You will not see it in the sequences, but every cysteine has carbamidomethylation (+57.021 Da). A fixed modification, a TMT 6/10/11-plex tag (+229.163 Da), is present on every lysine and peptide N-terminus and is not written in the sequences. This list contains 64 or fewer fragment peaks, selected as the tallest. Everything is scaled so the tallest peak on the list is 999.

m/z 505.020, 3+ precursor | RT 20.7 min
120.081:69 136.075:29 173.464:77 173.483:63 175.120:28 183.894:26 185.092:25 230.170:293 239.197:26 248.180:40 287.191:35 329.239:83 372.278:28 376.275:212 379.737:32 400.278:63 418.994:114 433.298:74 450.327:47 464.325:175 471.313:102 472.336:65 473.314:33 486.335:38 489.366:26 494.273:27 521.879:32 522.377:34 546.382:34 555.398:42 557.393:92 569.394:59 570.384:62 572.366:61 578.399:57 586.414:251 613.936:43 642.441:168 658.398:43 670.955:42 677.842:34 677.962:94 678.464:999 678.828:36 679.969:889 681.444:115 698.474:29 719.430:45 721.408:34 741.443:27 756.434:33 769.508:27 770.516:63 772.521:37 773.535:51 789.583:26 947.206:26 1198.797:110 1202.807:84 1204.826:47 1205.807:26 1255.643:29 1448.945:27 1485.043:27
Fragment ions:
230.170  tag ion
287.191  b1
372.278  a2
376.275  y1
400.278  b2
464.325  b5++
471.313  b3
472.336  y4++
489.366  y2
521.879  y5++
522.377  y5++ iso1
557.393  y6++
569.394  b7++
570.384  b4
586.414  y3
613.936  y7++
Possible identities:
  GLAVKPIK	99%
PTMs: only the fixed ones
Elemental formula: C63[13C]12H132N13[15N]3O15
Theoretical neutral mass: 1512.0372 Da
Backbone bonds with an ion: 7 of 7
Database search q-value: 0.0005
Protein: procollagen-proline 4-dioxygenase (CHLRE_03g160200v5, A8J7D3)
Organism: Chlamydomonas reinhardtii
Precursor neutral mass: 1512.038 Da

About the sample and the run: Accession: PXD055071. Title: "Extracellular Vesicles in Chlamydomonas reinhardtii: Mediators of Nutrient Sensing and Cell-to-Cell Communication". Species of origin: Chlamydomonas reinhardtii. Recorded for this sample: material: extracellular vesicles from culture medium. Protease for the digest: trypsin. How were the spectra acquired? On Orbitrap Fusion, using HCD.